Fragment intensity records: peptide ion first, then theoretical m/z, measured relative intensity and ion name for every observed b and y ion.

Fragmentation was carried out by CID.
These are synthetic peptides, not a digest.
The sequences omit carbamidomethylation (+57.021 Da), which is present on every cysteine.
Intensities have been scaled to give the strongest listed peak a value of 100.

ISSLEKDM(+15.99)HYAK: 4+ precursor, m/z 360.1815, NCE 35
	147.113   11 y1
	173.429   22 y4 3+
	191.110   2 y3 2+
	201.123   29 b2
	218.150   4 y2
	222.441   2 y5 3+
	259.640   3 y4 2+
	303.481   8 y7 3+
	353.171   7 b9 3+
	381.213   13 y3
	387.206   1 b7 2+
	390.671   3 y6 2+
	401.239   5 b4
	407.525   10 b10 3+
	431.204   11 b11 3+
	442.212   12 y11 3+
	454.718   15 y7 2+
	460.723   2 b8 2+
	518.272   4 y4
	519.240   41 y8 2+
	529.253   5 b9 2+
	530.282   2 b5
	575.782   100 y9 2+
	619.298   14 y10 2+
	646.303   1 b11 2+
	658.377   1 b6
	665.308   1 y5
	780.334   1 y6
	908.429   1 y7

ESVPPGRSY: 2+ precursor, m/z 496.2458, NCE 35
	182.081   1 y1
	217.082   1 b2
	269.113   2 y2
	290.148   1 y5 2+
	316.150   5 b3
	338.674   100 y6 2+
	362.193   1 b7 2+
	388.208   4 y7 2+
	405.709   1 b8 2+
	413.203   1 b4
	425.214   1 y3
	431.725   1 y8 2+
	482.236   1 y4
	510.256   1 b5
	567.277   1 b6
	579.289   7 y5
	676.341   33 y6
	723.378   1 b7
	775.410   1 y7
	810.410   1 b8
	862.442   1 y8

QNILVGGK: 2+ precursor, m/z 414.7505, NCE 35
	147.113   2 y1
	204.134   2 y2
	243.109   4 b2
	261.156   100 y3
	293.700   2 y6 2+
	350.721   1 y7 2+
	356.193   4 b3
	360.224   33 y4
	469.277   1 b4
	473.308   22 y5
	568.345   3 b5
	586.392   11 y6
	625.367   1 b6
	682.388   2 b7
	700.435   3 y7

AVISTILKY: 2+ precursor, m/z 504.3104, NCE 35
	171.113   10 b2
	182.081   41 y1
	284.197   8 b3
	310.176   16 y2
	362.716   1 y6 2+
	371.229   3 b4
	413.773   45 b8 2+
	419.258   11 y7 2+
	423.260   8 y3
	472.277   3 b5
	536.344   4 y4
	585.361   15 b6
	637.392   5 y5
	698.445   38 b7
	724.424   21 y6
	826.540   100 b8
	837.508   31 y7
	936.576   1 y8

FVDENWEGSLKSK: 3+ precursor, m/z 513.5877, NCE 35
	147.113   1 y1
	181.624   1 y3 2+
	234.145   1 y2
	238.166   1 y4 2+
	247.144   11 b2
	310.192   2 y6 2+
	362.171   2 b3
	362.240   2 y3
	374.714   1 y7 2+
	467.753   2 y8 2+
	475.324   2 y4
	491.214   3 b4
	524.775   3 y9 2+
	562.356   1 y5
	589.296   7 y10 2+
	605.257   1 b5
	619.377   5 y6
	646.810   100 y11 2+
	653.309   1 b11 2+
	696.344   17 y12 2+
	696.825   17 b12 2+
	748.420   2 y7
	791.336   1 b6
	920.378   1 b7
	934.499   1 y8
	977.400   1 b8
	1048.542   1 y9
	1064.432   1 b9

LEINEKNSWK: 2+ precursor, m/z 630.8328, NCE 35
	243.134   18 b2
	333.192   4 y2
	356.218   2 b3
	364.203   1 b6 2+
	396.206   1 y6 2+
	420.224   5 y3
	421.224   1 b7 2+
	453.227   6 y7 2+
	470.261   2 b4
	509.769   100 y8 2+
	534.267   13 y4
	557.780   1 b9 2+
	574.291   20 y9 2+
	599.304   8 b5
	662.362   16 y5
	727.398   2 b6
	791.405   13 y6
	841.441   3 b7
	905.448   31 y7
	928.473   5 b8
	1018.532   24 y8
	1114.553   8 b9
	1147.574   1 y9

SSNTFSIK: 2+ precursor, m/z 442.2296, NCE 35
	147.113   13 y1
	175.071   29 b2
	260.197   4 y2
	289.114   2 b3
	347.229   15 y3
	355.198   7 y6 2+
	390.162   13 b4
	398.714   6 y7 2+
	494.297   20 y4
	537.230   3 b5
	595.345   27 y5
	624.262   1 b6
	709.388   100 y6
	737.346   4 b7
	796.420   4 y7

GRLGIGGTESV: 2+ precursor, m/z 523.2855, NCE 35
	205.118   49 y2
	214.130   8 b2
	249.163   1 b5 2+
	306.185   1 b7 2+
	327.214   8 b3
	334.161   6 y3
	384.235   6 b4
	421.230   13 b9 2+
	435.209   6 y4
	464.746   90 b10 2+
	492.230   20 y5
	494.775   11 y10 2+
	497.319   54 b5
	549.251   26 y6
	554.341   18 b6
	611.362   14 b7
	662.336   6 y7
	712.410   24 b8
	719.357   5 y8
	832.441   16 y9
	841.453   100 b9
	928.485   15 b10

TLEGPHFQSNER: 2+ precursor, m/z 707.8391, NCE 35
	215.139   7 b2
	304.162   6 y2
	318.161   2 b6 2+
	344.182   5 b3
	401.203   3 b4
	418.204   5 y3
	455.725   1 b8 2+
	459.215   63 y7 2+
	498.256   4 b5
	499.241   14 b9 2+
	505.237   34 y4
	507.741   36 y8 2+
	536.252   81 y9 2+
	556.262   11 b10 2+
	600.773   75 y10 2+
	633.295   45 y5
	635.315   19 b6
	657.315   24 y11 2+
	780.363   100 y6
	782.383   26 b7
	910.442   41 b8
	917.422   17 y7
	997.474   13 b9
	1014.475   40 y8
	1071.497   49 y9
	1111.517   5 b10
	1200.539   20 y10
	1240.559   25 b11